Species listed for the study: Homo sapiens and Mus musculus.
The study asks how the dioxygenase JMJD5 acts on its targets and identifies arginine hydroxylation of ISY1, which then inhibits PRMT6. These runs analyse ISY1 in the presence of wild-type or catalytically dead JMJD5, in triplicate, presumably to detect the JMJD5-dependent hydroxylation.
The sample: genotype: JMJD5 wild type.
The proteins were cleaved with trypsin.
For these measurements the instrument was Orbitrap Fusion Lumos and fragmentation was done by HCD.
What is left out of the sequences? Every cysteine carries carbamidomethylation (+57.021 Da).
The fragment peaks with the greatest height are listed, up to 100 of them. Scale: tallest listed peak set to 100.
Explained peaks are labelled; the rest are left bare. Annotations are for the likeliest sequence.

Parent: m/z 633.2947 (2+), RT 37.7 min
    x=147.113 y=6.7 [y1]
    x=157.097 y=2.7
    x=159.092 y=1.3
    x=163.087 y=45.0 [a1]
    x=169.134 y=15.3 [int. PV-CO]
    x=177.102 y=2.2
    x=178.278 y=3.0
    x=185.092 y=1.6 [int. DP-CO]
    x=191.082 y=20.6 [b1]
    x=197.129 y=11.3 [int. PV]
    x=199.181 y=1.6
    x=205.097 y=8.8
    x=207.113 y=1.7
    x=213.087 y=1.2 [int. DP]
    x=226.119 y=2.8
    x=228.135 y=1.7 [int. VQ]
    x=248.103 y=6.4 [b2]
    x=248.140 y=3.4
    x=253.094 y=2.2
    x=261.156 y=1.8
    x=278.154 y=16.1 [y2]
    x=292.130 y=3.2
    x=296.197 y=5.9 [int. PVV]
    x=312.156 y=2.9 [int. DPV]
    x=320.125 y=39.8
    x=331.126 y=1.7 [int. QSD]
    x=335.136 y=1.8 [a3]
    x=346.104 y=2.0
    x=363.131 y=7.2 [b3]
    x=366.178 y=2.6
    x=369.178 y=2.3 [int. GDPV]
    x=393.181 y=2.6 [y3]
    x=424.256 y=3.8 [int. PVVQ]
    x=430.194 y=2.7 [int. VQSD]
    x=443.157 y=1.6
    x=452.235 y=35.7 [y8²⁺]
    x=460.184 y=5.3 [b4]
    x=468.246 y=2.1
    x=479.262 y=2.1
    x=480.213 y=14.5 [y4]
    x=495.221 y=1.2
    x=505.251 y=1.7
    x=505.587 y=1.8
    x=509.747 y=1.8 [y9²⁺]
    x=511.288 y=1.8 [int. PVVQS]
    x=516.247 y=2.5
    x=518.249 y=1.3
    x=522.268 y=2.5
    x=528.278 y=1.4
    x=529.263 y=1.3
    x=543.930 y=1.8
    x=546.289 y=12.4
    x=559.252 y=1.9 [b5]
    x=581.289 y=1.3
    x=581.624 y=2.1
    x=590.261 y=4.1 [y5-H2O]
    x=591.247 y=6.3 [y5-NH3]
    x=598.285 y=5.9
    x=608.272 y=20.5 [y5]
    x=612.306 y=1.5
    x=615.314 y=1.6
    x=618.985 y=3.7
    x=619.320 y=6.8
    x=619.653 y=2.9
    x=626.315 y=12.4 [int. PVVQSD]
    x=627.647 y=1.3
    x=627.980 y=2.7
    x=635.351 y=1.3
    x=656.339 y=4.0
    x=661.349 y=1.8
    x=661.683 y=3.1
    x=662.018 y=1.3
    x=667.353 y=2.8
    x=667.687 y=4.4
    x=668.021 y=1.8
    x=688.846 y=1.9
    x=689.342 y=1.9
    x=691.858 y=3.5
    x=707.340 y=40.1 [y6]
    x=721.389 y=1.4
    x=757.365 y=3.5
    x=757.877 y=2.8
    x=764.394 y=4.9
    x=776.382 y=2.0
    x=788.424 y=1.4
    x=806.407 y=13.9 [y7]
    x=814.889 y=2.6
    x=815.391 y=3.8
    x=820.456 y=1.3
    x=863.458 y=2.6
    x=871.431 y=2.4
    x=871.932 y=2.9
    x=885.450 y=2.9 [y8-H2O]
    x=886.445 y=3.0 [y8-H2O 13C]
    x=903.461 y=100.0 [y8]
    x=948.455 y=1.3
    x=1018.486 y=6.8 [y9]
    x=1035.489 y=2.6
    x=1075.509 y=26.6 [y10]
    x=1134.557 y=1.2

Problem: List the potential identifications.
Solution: [Carbamyl]-FGDPVVQSDMK [good]

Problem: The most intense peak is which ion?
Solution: The ion at m/z 903.461 is y8, corresponding to the last 8 residues (PVVQSDMK), charge 1+.